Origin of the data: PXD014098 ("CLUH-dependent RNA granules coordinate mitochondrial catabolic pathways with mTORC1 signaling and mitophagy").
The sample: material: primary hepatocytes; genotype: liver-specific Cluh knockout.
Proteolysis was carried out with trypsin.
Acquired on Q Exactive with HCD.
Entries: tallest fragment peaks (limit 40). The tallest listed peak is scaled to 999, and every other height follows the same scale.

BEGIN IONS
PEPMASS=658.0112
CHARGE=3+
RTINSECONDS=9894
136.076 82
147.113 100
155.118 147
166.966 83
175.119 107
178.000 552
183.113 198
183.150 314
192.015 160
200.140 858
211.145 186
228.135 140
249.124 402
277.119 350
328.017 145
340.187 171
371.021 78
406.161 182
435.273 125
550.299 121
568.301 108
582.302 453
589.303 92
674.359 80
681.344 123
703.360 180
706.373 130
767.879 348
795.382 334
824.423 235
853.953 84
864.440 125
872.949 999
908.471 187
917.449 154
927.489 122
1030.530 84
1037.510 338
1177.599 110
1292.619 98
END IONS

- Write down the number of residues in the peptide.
  Peptide length = 17 residues.

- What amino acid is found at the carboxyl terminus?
  It is lysine (K).

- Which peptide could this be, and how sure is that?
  {"NLPLELDFLNEGRNAEK": "99%"}

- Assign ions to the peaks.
  147.113  y1
183.150  int(LP-CO)
200.140  a2
211.145  int(LP)
228.135  b2
340.187  int(PLE)
568.301  int(PLELD)
582.302  y15 3+
589.303  y10 2+
674.359  y6
703.360  y12 2+
767.879  y13 2+
824.423  y14 2+
864.440  y15-NH3 2+
872.949  y15 2+
917.449  y8
1030.530  y9
1177.599  y10
1292.619  y11
Likely co-fragmented peptide: FEELNMDLFR, 2+, precursor 657.31. Ions: y1 175.119, b2 277.119, b3 406.161, y3 435.273, y4 550.299, y5 681.344, y6 795.382, y7 908.471, y8 1037.510